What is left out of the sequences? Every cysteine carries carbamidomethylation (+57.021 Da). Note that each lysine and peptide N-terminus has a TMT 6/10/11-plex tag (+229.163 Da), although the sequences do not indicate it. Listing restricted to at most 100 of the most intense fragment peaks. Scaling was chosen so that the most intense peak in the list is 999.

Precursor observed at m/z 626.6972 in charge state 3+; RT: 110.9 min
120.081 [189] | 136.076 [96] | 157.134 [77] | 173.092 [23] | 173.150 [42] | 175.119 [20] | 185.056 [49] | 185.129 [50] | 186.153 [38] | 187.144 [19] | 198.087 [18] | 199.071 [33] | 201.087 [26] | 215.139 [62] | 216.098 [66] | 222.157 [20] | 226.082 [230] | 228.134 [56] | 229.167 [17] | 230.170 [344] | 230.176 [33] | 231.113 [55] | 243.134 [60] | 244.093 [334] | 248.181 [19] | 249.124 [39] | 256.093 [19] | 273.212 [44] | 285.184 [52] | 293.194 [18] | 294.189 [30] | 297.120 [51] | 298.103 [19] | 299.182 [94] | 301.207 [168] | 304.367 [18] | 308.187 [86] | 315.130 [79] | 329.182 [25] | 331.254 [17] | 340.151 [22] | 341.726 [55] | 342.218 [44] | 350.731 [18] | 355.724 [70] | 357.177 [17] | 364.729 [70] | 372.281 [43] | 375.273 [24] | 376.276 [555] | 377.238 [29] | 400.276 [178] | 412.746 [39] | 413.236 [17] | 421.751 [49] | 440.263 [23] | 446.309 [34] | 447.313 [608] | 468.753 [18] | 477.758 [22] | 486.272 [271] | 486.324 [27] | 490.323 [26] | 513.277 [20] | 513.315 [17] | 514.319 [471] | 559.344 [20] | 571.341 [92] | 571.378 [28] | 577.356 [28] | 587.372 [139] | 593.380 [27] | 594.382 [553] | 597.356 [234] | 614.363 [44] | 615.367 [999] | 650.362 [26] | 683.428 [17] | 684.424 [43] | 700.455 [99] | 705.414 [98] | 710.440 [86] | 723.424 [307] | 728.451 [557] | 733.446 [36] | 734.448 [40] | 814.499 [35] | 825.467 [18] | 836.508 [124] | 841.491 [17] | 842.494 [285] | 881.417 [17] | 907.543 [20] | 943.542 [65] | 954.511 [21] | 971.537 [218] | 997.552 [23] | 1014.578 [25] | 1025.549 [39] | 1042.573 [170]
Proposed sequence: AVNTLNEALEFAK
Est. probability: 0.99
PTMs: only the fixed ones; Formula: C79[13C]8H142N18[15N]2O25; Share of listed intensity explained: 79%; Bonds covered: 12 of 12; From protein: Carbamoyl-phosphate synthase [ammonia], mitochondrial (CPS1, P31327); Position in protein: 1108-1120; Organism: Homo sapiens; Precursor neutral mass: 1877.070 Da; Stretches of unproven order: none
Interpreted peaks:
120.081: imm(F)
157.134: internal-AL-CO
173.092: internal-EA-CO
185.129: internal-AL
187.144: internal-TL-CO
198.087: internal-NT-H2O
201.087: internal-EA
215.139: internal-TL
216.098: internal-NT
226.082: internal-NE-H2O
228.134: internal-LN
230.170: whole tag
243.134: internal-LE
244.093: internal-NE
273.212: a1
297.120: internal-NEA-H2O
301.207: b1
315.130: internal-NEA
329.182: internal-NTL
357.177: internal-LNE
372.281: a2
376.276: y1
400.276: b2
447.313: y2
486.324: a3
514.319: b3
577.356: y3-NH3
587.372: a4
594.382: y3
597.356: b4-H2O
615.367: b4
700.455: a5
705.414: y4-H2O
710.440: b5-H2O
723.424: y4
728.451: b5
814.499: a6
825.467: b6-NH3
836.508: y5
842.494: b6
907.543: y6
943.542: a7
954.511: b7-NH3
971.537: b7
1014.578: a8
1025.549: b8-NH3
1042.573: b8

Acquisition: Species: Homo sapiens. Sample details: run type: fraction series; material: cells; fraction: 5. Proteolytic enzyme: trypsin. Instrument: Q Exactive HF; fragmentation: HCD.